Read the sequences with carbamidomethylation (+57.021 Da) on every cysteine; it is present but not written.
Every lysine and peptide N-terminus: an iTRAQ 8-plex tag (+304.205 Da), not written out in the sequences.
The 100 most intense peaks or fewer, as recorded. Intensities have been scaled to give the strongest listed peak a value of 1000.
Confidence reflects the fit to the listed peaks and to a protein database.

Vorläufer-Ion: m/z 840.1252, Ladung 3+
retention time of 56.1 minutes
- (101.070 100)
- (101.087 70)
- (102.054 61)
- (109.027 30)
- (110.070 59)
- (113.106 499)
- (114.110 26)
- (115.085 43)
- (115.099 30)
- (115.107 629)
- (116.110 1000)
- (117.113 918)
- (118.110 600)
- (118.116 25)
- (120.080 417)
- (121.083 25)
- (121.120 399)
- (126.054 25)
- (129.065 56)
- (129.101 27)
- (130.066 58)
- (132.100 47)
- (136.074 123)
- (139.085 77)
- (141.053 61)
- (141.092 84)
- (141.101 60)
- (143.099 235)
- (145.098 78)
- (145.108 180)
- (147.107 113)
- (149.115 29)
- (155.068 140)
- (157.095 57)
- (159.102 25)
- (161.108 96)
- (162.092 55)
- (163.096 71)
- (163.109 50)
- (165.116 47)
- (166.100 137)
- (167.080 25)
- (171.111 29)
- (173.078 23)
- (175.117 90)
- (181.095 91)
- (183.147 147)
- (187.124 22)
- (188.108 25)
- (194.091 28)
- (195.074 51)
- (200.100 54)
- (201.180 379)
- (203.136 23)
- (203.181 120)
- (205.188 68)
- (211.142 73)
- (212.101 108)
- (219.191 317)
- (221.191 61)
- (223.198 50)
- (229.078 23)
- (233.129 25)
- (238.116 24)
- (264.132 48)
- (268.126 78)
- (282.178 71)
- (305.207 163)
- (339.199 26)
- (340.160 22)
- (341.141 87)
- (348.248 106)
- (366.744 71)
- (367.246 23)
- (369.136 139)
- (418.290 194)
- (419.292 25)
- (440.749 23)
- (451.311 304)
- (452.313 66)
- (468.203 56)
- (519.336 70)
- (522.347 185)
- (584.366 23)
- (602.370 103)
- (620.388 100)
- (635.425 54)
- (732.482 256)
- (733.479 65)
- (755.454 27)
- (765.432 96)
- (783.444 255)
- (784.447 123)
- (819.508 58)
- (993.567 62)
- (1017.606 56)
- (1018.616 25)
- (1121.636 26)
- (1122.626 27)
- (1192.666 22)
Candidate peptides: {"LTTYPLAGAQT(ph)PTSPLAK": "almost certain"}
PTMs: phosphorylation on T11
Calculated mass: 2517.3705 Da
Share of listed intensity explained: 58%
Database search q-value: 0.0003
Measured neutral mass: 2517.354 Da
Peak assignments:
mz,ion
451.311,y(1)
522.347,y(2)
635.425,y(3)
732.482,y(4)
366.744,y(4)^2+
819.508,y(5)
1017.606,y(7)
418.290,b(1)
519.336,b(2)
620.388,b(3)
783.444,b(4)
993.567,b(6)
1121.636,b(8)
1192.666,b(9)
602.370,b(3)-H2O
765.432,b(4)-H2O
755.454,a(4)
200.100,int. AGA
282.178,int. PLA
339.199,int. PLAG
101.070,immonium Q
136.074,immonium Y
305.207,intact tag
113.106,reporter
114.110,reporter
115.107,reporter
116.110,reporter
117.113,reporter
118.110,reporter
118.116,reporter
121.120,reporter
367.246,y(4)^2+ isotope
419.292,b(1) isotope
452.313,y(1) isotope
733.479,y(4) isotope
784.447,b(4) isotope
1018.616,y(7) isotope

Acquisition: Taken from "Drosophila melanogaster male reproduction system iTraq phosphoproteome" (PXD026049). Source species: Drosophila melanogaster. The study asks how Wolbachia (wMel) infection changes the phosphoproteome of the male reproductive system of Drosophila melanogaster, in relation to spermatogenesis. Male reproductive systems from Wolbachia-infected flies and uninfected (Wolbachia-free) flies were compared in three biological replicates each using iTRAQ labelling and phosphopeptide enrichment. Sample conditions: material: male reproductive system (testis, accessory gland, ejaculatory duct, ejaculatory bulb); extract: TiO2 phosphopeptide enrichment; mixed conditions: Wolbachia wMel-infected and uninfected males, 3 replicates each. Protease for the digest: trypsin. Spectra were acquired by HCD fragmentation; the instrument was Q Exactive HF.